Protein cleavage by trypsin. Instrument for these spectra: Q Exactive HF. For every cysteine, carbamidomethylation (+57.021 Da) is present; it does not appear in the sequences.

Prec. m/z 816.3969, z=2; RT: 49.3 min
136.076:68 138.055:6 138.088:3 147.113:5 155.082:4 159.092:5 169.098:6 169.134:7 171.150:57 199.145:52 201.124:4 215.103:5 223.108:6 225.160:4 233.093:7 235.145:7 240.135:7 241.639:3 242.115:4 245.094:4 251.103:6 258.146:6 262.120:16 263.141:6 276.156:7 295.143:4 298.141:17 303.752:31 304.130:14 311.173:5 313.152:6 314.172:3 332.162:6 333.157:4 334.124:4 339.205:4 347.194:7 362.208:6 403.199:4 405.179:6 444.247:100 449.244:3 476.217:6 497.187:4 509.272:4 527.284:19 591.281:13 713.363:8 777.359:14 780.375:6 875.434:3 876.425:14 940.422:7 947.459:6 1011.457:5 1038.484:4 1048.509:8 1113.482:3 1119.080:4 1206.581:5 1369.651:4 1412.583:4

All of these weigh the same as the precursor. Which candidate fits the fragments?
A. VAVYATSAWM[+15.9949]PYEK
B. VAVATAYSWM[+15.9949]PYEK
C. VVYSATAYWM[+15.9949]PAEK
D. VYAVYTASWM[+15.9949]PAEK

Chosen: C (VVYSATAYWM[+15.9949]PAEK). Matched b and y fragment ions: 3 for A, 2 for B, 11 for C and 8 for D.

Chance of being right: 0.99
Matched peaks: 147.113 is y1, 276.156 is y2, 347.194 is y3, 444.247 is y4, 591.281 is y5, 777.359 is y6, 940.422 is y7, 1011.457 is y8, 199.145 is b2, 362.208 is b3, 449.244 is b4, 258.146 is y2-18, 527.284 is y5-64, 713.363 is y6-64, 876.425 is y7-64, 947.459 is y8-64, 1048.509 is y9-64, 1206.581 is y11-64, 1369.651 is y12-64, 171.150 is a2, 169.098 is internal PA, 223.108 is internal YS-28, 233.093 is internal YS-18, 235.145 is internal VY-28, 245.094 is internal M[+15.9949]P, 251.103 is internal YS, 263.141 is internal VY, 298.141 is internal PAE, 334.124 is internal WM[+15.9949], 497.187 is internal YWM[+15.9949], 136.076 is imm. Y, 159.092 is imm. W